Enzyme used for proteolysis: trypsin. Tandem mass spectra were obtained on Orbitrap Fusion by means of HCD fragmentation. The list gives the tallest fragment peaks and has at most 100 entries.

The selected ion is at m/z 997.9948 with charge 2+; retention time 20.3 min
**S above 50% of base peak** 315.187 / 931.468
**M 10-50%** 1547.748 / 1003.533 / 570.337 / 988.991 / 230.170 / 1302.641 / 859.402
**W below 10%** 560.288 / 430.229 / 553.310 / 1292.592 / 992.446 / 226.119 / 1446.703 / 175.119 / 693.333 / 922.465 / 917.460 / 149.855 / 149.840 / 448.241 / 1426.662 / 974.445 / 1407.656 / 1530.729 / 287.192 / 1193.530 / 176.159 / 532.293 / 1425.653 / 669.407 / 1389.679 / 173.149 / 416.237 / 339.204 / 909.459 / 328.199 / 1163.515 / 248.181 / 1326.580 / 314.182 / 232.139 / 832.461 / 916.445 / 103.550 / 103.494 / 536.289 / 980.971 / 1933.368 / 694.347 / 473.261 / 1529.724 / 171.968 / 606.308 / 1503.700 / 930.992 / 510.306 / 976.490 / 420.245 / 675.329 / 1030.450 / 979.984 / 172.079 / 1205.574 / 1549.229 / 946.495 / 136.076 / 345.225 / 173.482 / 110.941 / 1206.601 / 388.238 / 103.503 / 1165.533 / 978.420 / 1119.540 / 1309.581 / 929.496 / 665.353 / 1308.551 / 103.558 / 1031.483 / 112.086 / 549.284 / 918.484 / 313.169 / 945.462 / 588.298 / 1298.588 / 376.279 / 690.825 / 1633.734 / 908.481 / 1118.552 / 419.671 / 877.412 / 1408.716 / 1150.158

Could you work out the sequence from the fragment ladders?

Precursor (2+) at m/z 997.9948: neutral mass 1993.975 Da.

Series: y; read from: C-terminus; start: water plus a proton (19.018):
y1 175.119: +156.101 = R
y2 232.139: +57.020 = G
y3 345.225: +113.086 = L/I
y5 570.337: +225.112 = possibly P + Q
y6 669.407: +99.070 = V
y7 832.461: +163.054 = Y
y8 946.495: +114.034 = N
y9 1003.533: +57.038 = G
y10 1118.552: +115.019 = D
y11 1205.574: +87.022 = S
y12 1302.641: +97.067 = P
y13 1389.679: +87.038 = S
y14 1446.703: +57.024 = G
y15 1547.748: +101.045 = T
From the last y ion to the whole peptide (MH+): 447.23 = possibly A + M(+15.99), or M + S, after taking off the terminal +229.16

b ions, from the N-terminus, starting at a proton (1.007):
b(n) 448.241: +447.234 = possibly A + M(+15.99), or M + S, after taking off the terminal +229.16
b(n) 549.284: +101.043 = T
b(n) 606.308: +57.024 = G
b(n) 693.333: +87.025 = S
b(n) 877.412: +184.079 = possibly P + S
b(n) 992.446: +115.034 = D
b(n) 1163.515: +171.069 = possibly G + N
b(n) 1326.580: +163.065 = Y
b(n) 1425.653: +99.073 = V

The steps fix {447.234}TGSPSDGNYV{225.112}LGR, where a mass stands for residues that they leave open. L is written for L/I.

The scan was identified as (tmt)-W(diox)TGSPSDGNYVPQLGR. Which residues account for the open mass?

- (tmt)-W(diox): calculated 447.232, observed 447.234
- PQ: calculated 225.111, observed 225.112
Peptide mass: 1993.970 Da (calculated).

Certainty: 90%
Ion assignments:
m/z 112.086: imm R-NH3
m/z 136.076: imm Y
m/z 175.119: y(1)
m/z 226.119: internal PQ
m/z 230.170: whole tag
m/z 232.139: y(2)
m/z 328.199: y(3)-NH3
m/z 339.204: internal PQL
m/z 345.225: y(3)
m/z 420.245: a(1)
m/z 448.241: b(1)
m/z 549.284: b(2)
m/z 553.310: y(5)-NH3
m/z 570.337: y(5)
m/z 588.298: b(3)-H2O
m/z 606.308: b(3)
m/z 669.407: y(6)
m/z 675.329: b(4)-H2O
m/z 693.333: b(4)
m/z 832.461: y(7)
m/z 859.402: b(6)-H2O
m/z 877.412: b(6)
m/z 929.496: y(8)-NH3
m/z 946.495: y(8)
m/z 974.445: b(7)-H2O
m/z 988.991: parent-H2O^2
m/z 992.446: b(7)
m/z 1003.533: y(9)
m/z 1031.483: b(8)-H2O
m/z 1118.552: y(10)
m/z 1163.515: b(9)
m/z 1205.574: y(11)
m/z 1298.588: a(10)
m/z 1302.641: y(12)
m/z 1308.551: b(10)-H2O
m/z 1326.580: b(10)
m/z 1389.679: y(13)
m/z 1407.656: b(11)-H2O
m/z 1425.653: b(11)
m/z 1426.662: b(11) isotope
m/z 1446.703: y(14)
m/z 1529.724: y(15)-H2O
m/z 1530.729: y(15)-NH3
m/z 1547.748: y(15)
m/z 1633.734: b(13)-NH3